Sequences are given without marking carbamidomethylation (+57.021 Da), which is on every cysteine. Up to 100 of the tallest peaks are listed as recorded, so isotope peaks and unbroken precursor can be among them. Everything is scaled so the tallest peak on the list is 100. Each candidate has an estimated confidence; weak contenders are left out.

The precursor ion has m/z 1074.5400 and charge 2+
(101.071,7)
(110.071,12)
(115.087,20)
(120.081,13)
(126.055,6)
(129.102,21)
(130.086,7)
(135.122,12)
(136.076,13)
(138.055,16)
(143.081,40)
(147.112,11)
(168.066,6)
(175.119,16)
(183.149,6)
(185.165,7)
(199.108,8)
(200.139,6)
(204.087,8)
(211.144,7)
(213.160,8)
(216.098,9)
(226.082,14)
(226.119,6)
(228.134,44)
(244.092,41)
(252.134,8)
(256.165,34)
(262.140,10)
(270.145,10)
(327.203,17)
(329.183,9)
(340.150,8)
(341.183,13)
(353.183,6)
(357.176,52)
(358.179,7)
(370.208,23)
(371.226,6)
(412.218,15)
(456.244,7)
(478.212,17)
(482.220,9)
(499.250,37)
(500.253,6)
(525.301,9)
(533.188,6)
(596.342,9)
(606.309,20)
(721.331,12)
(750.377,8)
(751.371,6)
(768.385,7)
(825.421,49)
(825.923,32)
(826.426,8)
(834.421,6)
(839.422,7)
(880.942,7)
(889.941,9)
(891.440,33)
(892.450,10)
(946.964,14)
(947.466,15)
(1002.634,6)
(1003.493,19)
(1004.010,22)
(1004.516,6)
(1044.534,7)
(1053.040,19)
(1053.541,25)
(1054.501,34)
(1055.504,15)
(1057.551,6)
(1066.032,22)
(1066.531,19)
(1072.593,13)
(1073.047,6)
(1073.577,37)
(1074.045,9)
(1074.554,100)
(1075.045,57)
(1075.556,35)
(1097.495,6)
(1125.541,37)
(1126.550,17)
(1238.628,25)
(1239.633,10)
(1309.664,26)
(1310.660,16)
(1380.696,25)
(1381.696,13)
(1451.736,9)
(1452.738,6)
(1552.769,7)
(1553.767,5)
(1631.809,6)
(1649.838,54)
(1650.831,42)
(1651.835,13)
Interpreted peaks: 147.112 = y1; 262.140 = y2; 478.212 = y4; 606.309 = y5; 721.331 = y6; 834.421 = y7; 891.440 = y8; 1054.501 = y9; 1125.541 = y10; 1238.628 = y11; 1309.664 = y12; 1380.696 = y13; 1451.736 = y14; 1552.769 = y15; 1649.838 = y16; 825.421 = y16²⁺; 889.941 = y17²⁺; 946.964 = y18²⁺; 1003.493 = y19²⁺; 143.081 = b1; 256.165 = b2; 370.208 = b3; 499.250 = b4; 768.385 = b7; 839.422 = b8; 129.102 = y1-H2O; 130.086 = y1-NH3; 1631.809 = y16-H2O; 880.942 = y17-H2O²⁺; 353.183 = b3-NH3; 482.220 = b4-NH3; 750.377 = b7-H2O; 115.087 = a1; 1066.032 = prec-NH3²⁺; 199.108 = internal PT; 200.139 = internal IN-CO; 216.098 = internal NE-CO; 226.082 = internal NE-H2O; 228.134 = internal IN; 244.092 = internal NE; 252.134 = internal PTA-H2O; 270.145 = internal PTA; 327.203 = internal AAAL; 341.183 = internal PTAA; 357.176 = internal INE; 412.218 = internal PTAAA; 525.301 = internal PTAAAL; 136.076 = imm Y; 358.179 = internal INE isotope; 500.253 = b4 isotope; 825.923 = y16²⁺ isotope; 826.426 = y16²⁺ 2nd isotope; 892.450 = y8 isotope; 947.466 = y18²⁺ isotope; 1055.504 = y9 isotope; 1066.531 = prec-NH3²⁺ isotope; 1126.550 = y10 isotope; 1239.633 = y11 isotope; 1310.660 = y12 isotope; 1381.696 = y13 isotope; 1452.738 = y14 isotope; 1553.767 = y15 isotope; 1650.831 = y16 isotope; 1651.835 = y16 2nd isotope
Peptide call: [+43.0058]-VINEPTAAALAYGLDKSEDK
Estimated probability: 99%
Also possible: -
Modified residues: carbamylation on the N-terminus; Calculated mass: 2147.0746 Da; Taxon: Homo sapiens; Neutral mass: 2147.065 Da

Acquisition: The material is from Homo sapiens. Protein digestion was performed with trypsin. For these spectra the fragmentation method was HCD.